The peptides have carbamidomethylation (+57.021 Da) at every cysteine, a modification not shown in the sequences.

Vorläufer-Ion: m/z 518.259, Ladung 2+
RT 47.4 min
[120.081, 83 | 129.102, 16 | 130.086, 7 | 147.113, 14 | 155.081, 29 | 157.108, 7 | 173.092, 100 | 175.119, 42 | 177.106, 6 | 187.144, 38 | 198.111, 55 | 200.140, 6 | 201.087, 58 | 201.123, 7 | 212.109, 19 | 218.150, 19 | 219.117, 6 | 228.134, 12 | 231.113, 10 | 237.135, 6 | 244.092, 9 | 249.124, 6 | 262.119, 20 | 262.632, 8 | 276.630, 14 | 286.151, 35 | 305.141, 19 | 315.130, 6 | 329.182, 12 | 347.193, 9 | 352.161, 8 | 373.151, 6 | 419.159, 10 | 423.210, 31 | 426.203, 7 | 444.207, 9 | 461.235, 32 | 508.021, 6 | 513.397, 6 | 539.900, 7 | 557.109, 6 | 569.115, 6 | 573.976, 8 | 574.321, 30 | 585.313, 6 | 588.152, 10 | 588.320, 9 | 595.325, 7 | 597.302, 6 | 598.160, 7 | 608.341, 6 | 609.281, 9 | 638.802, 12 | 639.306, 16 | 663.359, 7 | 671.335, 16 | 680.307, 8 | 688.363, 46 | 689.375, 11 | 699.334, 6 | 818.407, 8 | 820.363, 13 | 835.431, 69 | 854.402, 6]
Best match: AEFNLNEAK - 0.99
Monoisotopic mass: 1034.5033 Da
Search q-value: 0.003
Source protein: Rho-associated protein kinase let-502 (LOC113493196, A0A7E5VF05)
Position in protein: 507-515
Species: Trichoplusia ni
Neutral mass: 1034.503 Da
Ion assignments:
y1 +K 147.113
y2 +A 218.150
y3 +E 347.193
y4 +N 461.235
y5 +L 574.321
y6 +N 688.363
y7 +F 835.431
b2 +AE 201.087
y1-H2O 129.102
y1-NH3 130.086
y2-H2O 200.140
y2-NH3 201.123
y3-H2O 329.182
y4-NH3 444.207
y6-NH3 671.335
y7-NH3 818.407
a2 173.092
internal-NL 228.134
internal-NE 244.092
internal-FN 262.119
internal-NEA 315.130
F immonium 120.081

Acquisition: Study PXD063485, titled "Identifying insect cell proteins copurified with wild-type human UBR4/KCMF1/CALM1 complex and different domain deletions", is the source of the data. The sample material stems from Trichoplusia ni. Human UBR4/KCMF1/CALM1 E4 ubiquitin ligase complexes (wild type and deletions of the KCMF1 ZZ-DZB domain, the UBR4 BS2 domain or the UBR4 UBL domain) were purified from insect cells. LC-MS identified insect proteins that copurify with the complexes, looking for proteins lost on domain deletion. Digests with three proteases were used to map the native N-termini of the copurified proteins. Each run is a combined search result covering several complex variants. Recorded for this sample: strain: High Five cells; material: purified recombinant human UBR4/KCMF1/CALM1 complex with copurified insect proteins; extract: HisTrap affinity and size-exclusion purification. The peptides come from proteins digested with trypsin. The instrument was Orbitrap Exploris 480, and the fragmentation method was HCD.